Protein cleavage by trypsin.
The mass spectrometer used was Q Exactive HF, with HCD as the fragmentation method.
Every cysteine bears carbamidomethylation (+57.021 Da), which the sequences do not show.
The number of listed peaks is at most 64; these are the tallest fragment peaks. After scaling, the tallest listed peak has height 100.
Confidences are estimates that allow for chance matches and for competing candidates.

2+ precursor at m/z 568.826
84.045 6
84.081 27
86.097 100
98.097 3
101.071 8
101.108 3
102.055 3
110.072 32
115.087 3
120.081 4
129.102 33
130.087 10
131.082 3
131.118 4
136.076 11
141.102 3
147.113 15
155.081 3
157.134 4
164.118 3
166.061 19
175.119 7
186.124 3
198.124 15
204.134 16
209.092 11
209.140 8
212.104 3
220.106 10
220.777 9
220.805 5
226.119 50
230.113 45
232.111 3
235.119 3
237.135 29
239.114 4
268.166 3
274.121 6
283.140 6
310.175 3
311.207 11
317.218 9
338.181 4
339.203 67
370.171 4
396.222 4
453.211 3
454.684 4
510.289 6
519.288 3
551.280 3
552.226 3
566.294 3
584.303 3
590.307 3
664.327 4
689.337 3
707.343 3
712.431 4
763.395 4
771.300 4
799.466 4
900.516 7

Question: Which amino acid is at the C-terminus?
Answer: Lysine, symbol K.

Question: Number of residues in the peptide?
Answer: Residues: 11.

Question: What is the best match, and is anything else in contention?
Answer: VHTSPNAIIGK (99%)

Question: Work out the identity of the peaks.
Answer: 86.10 imm(L/I), 129.10 y1-H2O, 110.07 imm(H), 237.14 b2, 84.08 imm(K-NH3), 204.13 y2, 147.11 y1, 130.09 y1-NH3, 317.22 y3, 209.14 a2, 900.52 y9, 510.29 y10-H2O^2+, 283.14 internal PNA, 396.22 internal PNAI, 712.43 y7, 799.47 y8, 338.18 b3, 370.17 internal SPNA, 186.12 y2-H2O, 707.34 b7, 689.34 b7-H2O, 519.29 y10^2+, 101.11 imm(K)

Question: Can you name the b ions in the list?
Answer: b2, b3 and b7.